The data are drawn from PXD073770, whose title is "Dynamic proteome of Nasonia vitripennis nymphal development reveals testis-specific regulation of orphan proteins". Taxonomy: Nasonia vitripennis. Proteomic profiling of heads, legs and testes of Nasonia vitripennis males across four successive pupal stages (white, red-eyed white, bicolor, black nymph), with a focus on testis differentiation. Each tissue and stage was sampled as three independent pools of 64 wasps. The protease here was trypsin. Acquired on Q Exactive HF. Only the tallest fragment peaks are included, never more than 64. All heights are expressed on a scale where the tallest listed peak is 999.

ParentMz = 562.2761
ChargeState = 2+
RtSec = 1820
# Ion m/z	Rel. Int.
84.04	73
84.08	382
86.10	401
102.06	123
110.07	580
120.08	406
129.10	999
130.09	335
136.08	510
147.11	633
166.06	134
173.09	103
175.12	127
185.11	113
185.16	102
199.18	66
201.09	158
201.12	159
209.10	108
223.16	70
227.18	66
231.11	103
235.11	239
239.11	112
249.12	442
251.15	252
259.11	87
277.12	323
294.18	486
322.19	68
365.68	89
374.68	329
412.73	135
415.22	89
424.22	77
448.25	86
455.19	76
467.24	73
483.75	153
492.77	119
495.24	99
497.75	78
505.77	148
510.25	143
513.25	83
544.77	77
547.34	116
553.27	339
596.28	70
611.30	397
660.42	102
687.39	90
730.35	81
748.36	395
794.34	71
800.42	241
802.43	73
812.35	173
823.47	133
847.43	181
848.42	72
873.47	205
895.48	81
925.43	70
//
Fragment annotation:
mz,ion
147.11,y1
294.18,y2
510.25,y4
611.30,y5
748.36,y6
374.68,y6(2+)
847.43,y7
424.22,y7(2+)
497.75,y8(2+)
277.12,b2
513.25,b4
129.10,y1-18
130.09,y1-17
730.35,y6-18
365.68,y6-18(2+)
415.22,y7-18(2+)
259.11,b2-18
495.24,b4-18
596.28,b5-18
812.35,b7-18
102.06,a1
249.12,a2
553.27,prec-18(2+)
239.11,int. HT
455.19,int. HTSE
84.04,imm E-18
84.08,imm K-17
110.07,imm H
120.08,imm F
Best match: EFVHTSEFK
Probability correct: 0.99
Other candidates: none
Modified residues: none
Monoisotopic mass: 1122.5346 Da
Precursor error: +2.7 ppm
Protein: N-acyl-aliphatic-L-amino acid amidohydrolase (A0A7M7R4K2)
Location: 158-166
Taxon: Nasonia vitripennis